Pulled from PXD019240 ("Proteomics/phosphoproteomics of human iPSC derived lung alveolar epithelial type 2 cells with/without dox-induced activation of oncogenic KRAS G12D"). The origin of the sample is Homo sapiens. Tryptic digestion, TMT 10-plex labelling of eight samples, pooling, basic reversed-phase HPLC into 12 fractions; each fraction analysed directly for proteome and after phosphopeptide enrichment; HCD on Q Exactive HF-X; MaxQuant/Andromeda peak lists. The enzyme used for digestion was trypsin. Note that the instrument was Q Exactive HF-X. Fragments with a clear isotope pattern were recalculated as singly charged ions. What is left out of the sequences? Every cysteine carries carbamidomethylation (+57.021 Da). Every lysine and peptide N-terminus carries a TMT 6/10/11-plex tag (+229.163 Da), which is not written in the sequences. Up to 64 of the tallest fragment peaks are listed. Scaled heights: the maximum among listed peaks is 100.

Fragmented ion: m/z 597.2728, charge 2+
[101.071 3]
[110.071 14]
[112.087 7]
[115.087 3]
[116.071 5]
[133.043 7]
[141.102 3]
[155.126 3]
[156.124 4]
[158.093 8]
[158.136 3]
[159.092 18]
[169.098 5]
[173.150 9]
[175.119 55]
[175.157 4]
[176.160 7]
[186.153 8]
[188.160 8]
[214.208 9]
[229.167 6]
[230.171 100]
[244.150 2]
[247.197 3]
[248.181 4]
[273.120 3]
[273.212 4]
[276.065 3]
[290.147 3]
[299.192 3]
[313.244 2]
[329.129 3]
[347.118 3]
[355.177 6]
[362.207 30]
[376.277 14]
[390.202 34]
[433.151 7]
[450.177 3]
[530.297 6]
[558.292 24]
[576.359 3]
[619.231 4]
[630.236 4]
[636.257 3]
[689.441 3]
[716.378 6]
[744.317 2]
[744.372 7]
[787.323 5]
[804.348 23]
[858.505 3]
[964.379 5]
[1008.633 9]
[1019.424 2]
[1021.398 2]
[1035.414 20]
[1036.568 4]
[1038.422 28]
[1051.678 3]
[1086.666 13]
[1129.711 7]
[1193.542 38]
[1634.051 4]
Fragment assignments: 175.12 = y1, 290.15 = y2, 450.18 = y3, 636.26 = y4, 804.35 = y6, 390.20 = b1, 558.29 = b3, 744.37 = b4, 1019.42 = b6, 158.09 = y1-NH3, 273.12 = y2-NH3, 433.15 = y3-NH3, 619.23 = y4-NH3, 787.32 = y6-NH3, 362.21 = a1, 530.30 = a3, 716.38 = a4, 1193.54 = precursor, 355.18 = int. PAW, 630.24 = int. PAWCD, 112.09 = Imm-R-NH3, 133.04 = Imm-C(cam), 159.09 = Imm-W, 230.17 = intact tag
Call: CPAWCDR (high, 98%)
Calculated mass: 1192.5320 Da; Precursor mass error: -0.8 ppm; Share of listed intensity explained: 62%; Bonds covered: 5 of 6; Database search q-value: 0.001; Taxon: Homo sapiens; Neutral mass: 1192.531 Da; Order not fixed by the main ion series: P2-A3